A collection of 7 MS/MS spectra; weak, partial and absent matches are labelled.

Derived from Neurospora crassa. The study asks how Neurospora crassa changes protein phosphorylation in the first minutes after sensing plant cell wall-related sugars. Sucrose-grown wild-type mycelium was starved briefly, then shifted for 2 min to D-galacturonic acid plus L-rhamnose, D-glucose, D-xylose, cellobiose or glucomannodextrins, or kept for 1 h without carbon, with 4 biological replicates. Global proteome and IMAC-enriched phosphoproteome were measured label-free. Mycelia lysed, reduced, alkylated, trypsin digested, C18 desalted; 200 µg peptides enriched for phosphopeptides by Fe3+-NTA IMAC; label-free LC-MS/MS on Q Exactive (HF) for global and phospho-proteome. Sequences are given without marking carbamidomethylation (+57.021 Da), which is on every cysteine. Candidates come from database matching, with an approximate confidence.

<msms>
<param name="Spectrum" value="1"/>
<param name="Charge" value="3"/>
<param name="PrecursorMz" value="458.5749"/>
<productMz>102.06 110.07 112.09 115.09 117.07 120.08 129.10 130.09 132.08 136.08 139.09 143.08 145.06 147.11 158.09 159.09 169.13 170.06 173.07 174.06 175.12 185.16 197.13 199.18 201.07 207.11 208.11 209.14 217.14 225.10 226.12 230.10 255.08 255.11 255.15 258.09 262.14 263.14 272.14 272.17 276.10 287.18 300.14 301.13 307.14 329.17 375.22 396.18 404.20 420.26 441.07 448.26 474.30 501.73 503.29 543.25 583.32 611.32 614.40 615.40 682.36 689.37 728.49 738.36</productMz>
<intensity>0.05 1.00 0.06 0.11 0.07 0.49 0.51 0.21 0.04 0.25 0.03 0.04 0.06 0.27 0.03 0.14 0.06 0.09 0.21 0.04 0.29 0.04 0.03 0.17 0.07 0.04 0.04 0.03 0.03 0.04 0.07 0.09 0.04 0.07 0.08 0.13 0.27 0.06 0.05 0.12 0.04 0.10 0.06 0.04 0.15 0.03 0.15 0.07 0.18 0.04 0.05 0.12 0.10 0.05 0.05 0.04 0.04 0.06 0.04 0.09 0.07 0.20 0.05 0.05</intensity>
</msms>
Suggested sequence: no confident match

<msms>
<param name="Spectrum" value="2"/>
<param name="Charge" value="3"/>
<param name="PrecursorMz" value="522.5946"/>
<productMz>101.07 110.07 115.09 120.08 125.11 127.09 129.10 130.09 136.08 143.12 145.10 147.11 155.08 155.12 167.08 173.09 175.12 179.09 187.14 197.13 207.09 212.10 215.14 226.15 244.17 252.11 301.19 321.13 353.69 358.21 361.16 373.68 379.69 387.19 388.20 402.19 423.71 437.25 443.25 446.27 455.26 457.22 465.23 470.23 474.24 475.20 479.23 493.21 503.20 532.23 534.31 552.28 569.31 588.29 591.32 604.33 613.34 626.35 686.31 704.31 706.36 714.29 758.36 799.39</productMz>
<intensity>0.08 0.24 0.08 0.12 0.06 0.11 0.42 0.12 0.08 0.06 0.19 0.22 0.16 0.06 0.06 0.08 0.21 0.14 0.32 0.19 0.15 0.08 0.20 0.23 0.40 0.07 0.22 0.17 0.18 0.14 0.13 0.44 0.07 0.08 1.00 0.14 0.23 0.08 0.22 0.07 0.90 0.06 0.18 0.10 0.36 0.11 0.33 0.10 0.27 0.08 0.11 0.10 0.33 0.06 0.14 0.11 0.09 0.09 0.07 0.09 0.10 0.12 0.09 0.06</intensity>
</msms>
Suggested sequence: unassigned

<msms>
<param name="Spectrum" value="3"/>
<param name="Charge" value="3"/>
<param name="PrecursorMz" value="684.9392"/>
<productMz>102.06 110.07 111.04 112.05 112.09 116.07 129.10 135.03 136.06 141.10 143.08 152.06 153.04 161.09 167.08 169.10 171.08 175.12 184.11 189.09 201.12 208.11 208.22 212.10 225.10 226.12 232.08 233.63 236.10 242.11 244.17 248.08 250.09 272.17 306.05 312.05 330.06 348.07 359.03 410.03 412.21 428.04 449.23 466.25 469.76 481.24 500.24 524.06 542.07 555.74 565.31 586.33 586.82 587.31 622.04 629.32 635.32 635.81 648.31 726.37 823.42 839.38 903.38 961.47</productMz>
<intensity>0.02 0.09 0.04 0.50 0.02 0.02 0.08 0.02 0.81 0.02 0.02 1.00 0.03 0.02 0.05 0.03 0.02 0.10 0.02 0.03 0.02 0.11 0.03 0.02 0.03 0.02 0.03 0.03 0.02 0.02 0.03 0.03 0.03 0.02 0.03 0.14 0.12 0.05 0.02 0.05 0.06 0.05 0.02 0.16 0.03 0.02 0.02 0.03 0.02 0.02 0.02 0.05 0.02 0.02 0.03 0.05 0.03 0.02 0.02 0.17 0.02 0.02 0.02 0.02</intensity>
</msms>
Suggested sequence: unidentified

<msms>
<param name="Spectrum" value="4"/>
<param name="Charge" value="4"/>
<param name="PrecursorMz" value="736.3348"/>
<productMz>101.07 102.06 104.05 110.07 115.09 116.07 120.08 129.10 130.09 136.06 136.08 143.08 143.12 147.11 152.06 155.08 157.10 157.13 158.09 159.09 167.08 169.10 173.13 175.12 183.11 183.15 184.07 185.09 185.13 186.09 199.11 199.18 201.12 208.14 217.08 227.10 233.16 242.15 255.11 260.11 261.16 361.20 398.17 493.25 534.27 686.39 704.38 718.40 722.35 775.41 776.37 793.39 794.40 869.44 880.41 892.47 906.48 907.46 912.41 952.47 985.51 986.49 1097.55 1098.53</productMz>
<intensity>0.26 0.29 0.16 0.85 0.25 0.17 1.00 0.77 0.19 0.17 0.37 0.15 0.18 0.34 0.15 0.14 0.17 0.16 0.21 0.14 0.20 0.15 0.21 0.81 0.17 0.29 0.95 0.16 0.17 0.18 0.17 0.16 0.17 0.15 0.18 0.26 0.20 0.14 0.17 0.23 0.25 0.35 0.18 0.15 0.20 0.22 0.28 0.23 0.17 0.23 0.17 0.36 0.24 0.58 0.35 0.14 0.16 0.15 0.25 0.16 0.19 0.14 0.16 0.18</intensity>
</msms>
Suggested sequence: unassigned

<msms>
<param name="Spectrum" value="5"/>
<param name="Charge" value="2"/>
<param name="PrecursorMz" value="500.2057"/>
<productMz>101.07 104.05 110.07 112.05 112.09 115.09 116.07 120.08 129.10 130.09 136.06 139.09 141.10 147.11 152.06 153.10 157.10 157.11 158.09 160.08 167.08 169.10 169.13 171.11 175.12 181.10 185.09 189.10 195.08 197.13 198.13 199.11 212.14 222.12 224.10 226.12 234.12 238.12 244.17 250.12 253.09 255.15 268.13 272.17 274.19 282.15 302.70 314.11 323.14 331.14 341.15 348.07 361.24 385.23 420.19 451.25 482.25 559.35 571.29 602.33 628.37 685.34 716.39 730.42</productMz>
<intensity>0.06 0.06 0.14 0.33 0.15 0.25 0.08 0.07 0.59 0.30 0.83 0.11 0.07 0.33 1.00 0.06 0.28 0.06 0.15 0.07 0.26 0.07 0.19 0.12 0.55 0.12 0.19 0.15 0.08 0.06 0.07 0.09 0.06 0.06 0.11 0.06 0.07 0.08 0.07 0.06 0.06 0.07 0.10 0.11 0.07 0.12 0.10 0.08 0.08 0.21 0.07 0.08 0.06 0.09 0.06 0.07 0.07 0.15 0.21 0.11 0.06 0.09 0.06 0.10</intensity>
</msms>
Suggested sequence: unidentified

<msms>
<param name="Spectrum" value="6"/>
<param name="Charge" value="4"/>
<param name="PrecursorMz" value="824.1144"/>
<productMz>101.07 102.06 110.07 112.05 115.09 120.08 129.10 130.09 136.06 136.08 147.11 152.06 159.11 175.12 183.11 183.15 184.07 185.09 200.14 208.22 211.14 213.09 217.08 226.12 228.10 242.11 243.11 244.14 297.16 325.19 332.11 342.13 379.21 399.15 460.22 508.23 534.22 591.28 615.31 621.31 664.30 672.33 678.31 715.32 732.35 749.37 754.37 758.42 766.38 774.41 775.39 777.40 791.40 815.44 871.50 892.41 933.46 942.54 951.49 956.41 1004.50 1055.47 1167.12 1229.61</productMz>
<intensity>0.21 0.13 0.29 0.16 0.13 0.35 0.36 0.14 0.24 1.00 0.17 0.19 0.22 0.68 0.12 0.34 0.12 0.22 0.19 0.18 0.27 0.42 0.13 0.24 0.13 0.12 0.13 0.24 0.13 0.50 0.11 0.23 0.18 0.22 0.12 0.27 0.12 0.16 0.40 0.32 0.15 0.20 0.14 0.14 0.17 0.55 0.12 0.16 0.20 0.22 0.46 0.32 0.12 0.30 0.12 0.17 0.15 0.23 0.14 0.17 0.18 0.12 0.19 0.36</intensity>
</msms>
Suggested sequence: unassigned

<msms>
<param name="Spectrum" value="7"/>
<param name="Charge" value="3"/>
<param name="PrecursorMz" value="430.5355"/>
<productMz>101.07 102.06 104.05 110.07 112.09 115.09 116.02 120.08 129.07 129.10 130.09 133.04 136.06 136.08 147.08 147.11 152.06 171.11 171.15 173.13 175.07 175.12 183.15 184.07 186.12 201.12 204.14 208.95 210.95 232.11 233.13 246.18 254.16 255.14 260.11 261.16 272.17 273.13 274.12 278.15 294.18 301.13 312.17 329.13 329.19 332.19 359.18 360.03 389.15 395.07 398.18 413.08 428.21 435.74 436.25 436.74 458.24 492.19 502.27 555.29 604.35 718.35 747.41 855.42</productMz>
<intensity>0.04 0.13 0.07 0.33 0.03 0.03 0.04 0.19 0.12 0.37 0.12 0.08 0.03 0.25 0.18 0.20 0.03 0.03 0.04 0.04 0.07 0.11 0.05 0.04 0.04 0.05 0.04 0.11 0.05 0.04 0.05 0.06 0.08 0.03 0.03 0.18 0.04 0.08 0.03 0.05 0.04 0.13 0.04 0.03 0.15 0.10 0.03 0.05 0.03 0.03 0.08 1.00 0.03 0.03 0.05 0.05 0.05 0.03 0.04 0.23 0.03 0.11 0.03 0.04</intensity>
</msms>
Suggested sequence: no peptide assigned